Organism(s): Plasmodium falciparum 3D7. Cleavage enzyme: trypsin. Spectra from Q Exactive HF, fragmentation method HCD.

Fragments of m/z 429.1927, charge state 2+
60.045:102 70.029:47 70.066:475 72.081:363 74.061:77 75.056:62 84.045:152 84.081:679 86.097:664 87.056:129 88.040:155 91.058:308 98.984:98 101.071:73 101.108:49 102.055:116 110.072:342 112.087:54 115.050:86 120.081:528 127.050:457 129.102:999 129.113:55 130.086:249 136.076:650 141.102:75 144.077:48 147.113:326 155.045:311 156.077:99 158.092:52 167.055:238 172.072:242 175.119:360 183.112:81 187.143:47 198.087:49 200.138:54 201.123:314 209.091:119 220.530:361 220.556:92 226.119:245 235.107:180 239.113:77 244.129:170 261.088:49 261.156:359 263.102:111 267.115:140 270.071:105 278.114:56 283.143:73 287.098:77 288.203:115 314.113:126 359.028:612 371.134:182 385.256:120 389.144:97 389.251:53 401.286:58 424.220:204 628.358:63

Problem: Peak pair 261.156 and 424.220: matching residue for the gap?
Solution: Delta = 163.064; match: tyrosine (Y) (residue mass 163.063).

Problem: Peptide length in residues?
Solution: Residue count: 7.

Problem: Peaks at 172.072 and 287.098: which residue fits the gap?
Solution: Delta = 115.026; match: aspartate (D) (residue mass 115.027).

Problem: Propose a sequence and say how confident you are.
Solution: GNDFYNK
Estimated probability: 95%

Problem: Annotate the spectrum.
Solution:
| m/z | ion |
|---|---|
| 84.081 | imm(K-NH3) |
| 87.056 | imm(N) |
| 88.040 | imm(D) |
| 101.108 | imm(K) |
| 120.081 | imm(F) |
| 129.102 | y1-H2O+ |
| 130.086 | y1-NH3+ |
| 136.076 | imm(Y) |
| 144.077 | a2+ |
| 147.113 | y1+ |
| 155.045 | b2-NH3+ |
| 172.072 | b2+ |
| 244.129 | y2-NH3+ |
| 261.156 | y2+ |
| 270.071 | b3-NH3+ |
| 287.098 | b3+ |
| 424.220 | y3+ |